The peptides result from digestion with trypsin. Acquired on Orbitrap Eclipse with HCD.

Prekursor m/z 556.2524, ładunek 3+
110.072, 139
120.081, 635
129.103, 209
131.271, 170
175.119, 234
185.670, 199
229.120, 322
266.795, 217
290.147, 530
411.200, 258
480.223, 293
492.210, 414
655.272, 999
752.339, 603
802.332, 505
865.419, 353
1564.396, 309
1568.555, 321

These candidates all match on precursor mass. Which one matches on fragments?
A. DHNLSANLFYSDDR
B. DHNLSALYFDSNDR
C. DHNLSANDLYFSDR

DHNLSANLFYSDDR, candidate A. Matched ions (b and y): 8 for A, 3 for B and 4 for C.

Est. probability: 99%
Assignments:
- H immonium, 110.072
- F immonium, 120.081
- y1, 175.119
- y2, 290.147
- b4, 480.223
- y4, 492.210
- y5, 655.272
- b7, 752.339
- y6, 802.332
- b8, 865.419